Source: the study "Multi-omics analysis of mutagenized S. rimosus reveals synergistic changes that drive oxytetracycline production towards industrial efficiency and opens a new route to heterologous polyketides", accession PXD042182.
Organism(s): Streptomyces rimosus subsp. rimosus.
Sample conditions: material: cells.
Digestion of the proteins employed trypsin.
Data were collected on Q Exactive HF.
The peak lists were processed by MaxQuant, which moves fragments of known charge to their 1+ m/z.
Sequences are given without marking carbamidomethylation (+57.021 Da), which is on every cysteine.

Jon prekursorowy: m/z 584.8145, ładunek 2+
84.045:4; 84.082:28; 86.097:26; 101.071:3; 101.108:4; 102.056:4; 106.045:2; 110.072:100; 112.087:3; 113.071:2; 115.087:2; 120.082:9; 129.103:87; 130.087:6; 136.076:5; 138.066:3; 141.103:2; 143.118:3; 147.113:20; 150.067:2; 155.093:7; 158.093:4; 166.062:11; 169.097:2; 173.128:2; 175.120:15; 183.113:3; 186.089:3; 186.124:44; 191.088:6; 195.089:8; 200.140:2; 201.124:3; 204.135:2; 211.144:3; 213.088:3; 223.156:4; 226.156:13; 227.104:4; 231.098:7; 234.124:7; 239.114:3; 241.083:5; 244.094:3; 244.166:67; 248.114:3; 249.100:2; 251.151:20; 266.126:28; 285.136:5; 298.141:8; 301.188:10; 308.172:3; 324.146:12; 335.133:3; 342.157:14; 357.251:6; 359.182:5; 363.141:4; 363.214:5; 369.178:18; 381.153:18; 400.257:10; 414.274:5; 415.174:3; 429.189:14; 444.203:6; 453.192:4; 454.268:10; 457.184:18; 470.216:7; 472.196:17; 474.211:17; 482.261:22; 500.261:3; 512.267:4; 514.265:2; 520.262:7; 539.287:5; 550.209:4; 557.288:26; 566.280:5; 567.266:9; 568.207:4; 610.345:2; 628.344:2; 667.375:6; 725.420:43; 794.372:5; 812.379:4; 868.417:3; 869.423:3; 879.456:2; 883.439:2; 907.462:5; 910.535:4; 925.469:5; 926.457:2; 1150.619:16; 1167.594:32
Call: EEGKPEAALPK
Estimated probability: 99%
Runners-up: none
Mods: none; Formula: C51H85N13O18; Precursor mass error: +0.8 ppm; Intensity explained: 38%; Protein match: Elongation factor Ts (tsf, A0ABY3YYW5); Taxon: Streptomyces rimosus; Precursor neutral mass: 1167.614 Da; Stretches of unproven order: G3-K4, P5-A8
Assigned peaks: {"y1": 147.113, "y2": 244.166, "y3": 357.251, "y7": 725.420, "y7 2+": 363.214, "y9": 910.535, "b4": 444.203, "b8": 812.379, "b9": 925.469, "y1-H2O": 129.103, "y1-NH3": 130.087, "y2-H2O": 226.156, "b2-H2O": 241.083, "b8-H2O": 794.372, "b9-H2O": 907.462, "a1": 102.056, "a2": 231.098, "internal PEA": 298.141, "internal PEAA": 369.178, "internal PEAAL": 482.261, "imm(E-H2O)": 84.045, "imm(K-NH3)": 84.082, "imm(L/I)": 86.097, "imm(K)": 101.108}